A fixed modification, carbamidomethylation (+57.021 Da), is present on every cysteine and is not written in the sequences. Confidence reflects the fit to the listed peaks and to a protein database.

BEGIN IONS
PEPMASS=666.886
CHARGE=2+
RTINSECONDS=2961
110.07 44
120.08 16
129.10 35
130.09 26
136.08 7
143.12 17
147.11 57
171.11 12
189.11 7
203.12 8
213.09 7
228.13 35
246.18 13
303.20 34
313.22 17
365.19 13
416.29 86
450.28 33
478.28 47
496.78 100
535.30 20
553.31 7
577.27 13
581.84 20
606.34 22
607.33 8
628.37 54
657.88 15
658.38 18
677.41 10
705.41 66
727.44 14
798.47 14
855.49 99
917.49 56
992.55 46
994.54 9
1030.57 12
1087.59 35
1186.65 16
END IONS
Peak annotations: 147.11 = y1 | 246.18 = y2 | 303.20 = y3 | 416.29 = y4 | 628.37 = y6 | 727.44 = y7 | 798.47 = y8 | 855.49 = y9 | 992.55 = y10 | 496.78 = y10^2+ | 581.84 = y12^2+ | 171.11 = b2 | 228.13 = b3 | 478.28 = b5 | 535.30 = b6 | 606.34 = b7 | 705.41 = b8 | 917.49 = b10 | 1030.57 = b11 | 1087.59 = b12 | 1186.65 = b13 | 129.10 = y1-18 | 130.09 = y1-17 | 143.12 = a2 | 450.28 = a5 | 677.41 = a8 | 657.88 = precursor-18^2+ | 213.09 = PD internal | 365.19 = GLHG internal | 110.07 = Imm-H | 658.38 = precursor-18^2+ M+1
Suggested sequence: GLGLHGAVPDIGVK, 0.99
Modifications: none | Theoretical neutral mass: 1331.7561 Da | Bond coverage: 11 of 13 | Protein: AHNAK nucleoprotein (Ahnak, E9Q616) | Taxon: Mus musculus | Cleavage: one end was not made by the enzyme

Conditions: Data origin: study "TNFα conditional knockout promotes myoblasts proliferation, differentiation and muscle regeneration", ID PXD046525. The sample is from Mus musculus. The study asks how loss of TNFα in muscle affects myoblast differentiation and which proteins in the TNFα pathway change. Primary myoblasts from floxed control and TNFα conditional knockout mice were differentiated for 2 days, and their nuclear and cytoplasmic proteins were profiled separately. The sample: material: primary myoblasts; genotype: floxed control (Tnf flox); time: 2 days differentiation; extract: nuclear protein fraction. Digestion protease: trypsin. The spectra come from Orbitrap Exploris 480, and fragmentation was by HCD.